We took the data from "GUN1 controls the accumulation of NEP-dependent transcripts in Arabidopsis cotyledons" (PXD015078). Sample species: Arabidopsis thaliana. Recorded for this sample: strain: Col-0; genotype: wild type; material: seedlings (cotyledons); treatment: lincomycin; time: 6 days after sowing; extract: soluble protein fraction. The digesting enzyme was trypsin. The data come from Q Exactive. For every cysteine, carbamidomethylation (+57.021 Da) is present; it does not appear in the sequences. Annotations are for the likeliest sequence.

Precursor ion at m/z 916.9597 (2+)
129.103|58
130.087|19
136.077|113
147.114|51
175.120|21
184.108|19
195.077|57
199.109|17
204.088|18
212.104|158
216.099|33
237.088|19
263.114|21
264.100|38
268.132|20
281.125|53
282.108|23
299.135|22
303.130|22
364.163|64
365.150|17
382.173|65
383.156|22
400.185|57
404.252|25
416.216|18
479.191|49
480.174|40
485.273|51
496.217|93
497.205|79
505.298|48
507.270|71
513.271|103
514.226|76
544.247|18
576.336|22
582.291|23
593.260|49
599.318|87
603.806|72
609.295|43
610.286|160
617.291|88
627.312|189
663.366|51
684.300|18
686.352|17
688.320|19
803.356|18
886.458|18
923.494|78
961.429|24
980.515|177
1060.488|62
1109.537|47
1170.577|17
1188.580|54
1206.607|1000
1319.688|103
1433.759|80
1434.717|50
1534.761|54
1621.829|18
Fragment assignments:
  147.114 y1
  404.252 y4
  505.298 y5
  576.336 y6
  663.366 y7
  923.494 y9
  980.515 y10
  1109.537 y11
  1206.607 y12
  603.806 y12^2+
  1319.688 y13
  1534.761 y15
  1621.829 y16
  212.104 b2
  299.135 b3
  400.185 b4
  514.226 b5
  627.312 b6
  129.103 y1-H2O
  130.087 y1-NH3
  1188.580 y12-H2O
  195.077 b2-NH3
  281.125 b3-H2O
  282.108 b3-NH3
  382.173 b4-H2O
  383.156 b4-NH3
  496.217 b5-H2O
  497.205 b5-NH3
  609.295 b6-H2O
  610.286 b6-NH3
  184.108 a2
  599.318 a6
  216.099 internal TN
  303.130 internal STN
  416.216 internal STNL
  513.271 internal PSTNL
  136.077 imm(Y)
Peptide: NPSTNLPEGPYSATSAVK (99%)
Modifications: none; Error: +5.3 ppm; Bonds covered: 13 of 17; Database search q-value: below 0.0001; Residues the ladder does not order: N1-P2, P10-Y11, S15-V17